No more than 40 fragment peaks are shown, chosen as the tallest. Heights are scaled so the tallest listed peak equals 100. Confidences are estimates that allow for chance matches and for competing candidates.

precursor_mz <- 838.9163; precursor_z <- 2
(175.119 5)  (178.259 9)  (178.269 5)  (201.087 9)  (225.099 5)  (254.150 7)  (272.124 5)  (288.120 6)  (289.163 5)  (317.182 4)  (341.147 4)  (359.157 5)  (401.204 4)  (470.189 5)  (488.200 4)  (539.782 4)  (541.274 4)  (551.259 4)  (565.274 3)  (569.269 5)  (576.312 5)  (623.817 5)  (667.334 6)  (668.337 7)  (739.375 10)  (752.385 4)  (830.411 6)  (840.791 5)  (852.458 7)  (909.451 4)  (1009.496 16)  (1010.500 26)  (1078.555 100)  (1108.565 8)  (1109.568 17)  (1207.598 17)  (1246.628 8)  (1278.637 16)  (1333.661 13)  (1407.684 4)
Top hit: SSGISHVTETIFENR (confidence 0.90)
Modified residues: none
Calculated mass: 1675.8166 Da
Precursor mass error: +0.9 ppm
Explained intensity: 16%
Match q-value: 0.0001
From protein: UDP-N-acetylglucosamine 1-carboxyvinyltransferase (murA, Q2KCP0)
Location: 329-343
Peak annotations: 175.119 (y1+); 289.163 (y2+); 565.274 (y4+); 1009.496 (y8+); 1108.565 (y9+); 569.269 (b6+); 668.337 (b7+); 551.259 (b6-H2O+); 541.274 (a6+); 830.411 (p-NH3++)

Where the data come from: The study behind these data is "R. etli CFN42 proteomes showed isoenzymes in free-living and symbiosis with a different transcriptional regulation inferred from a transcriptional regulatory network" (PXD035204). The sample is from Rhizobium etli CFN 42. Experimental condition: strain: CFN42; material: free-living cells; setting: free-living culture; time: 6 h growth; medium: minimal medium with ammonium chloride and succinate. The peptides result from digestion with trypsin. Instrument: LTQ; fragmentation: HCD.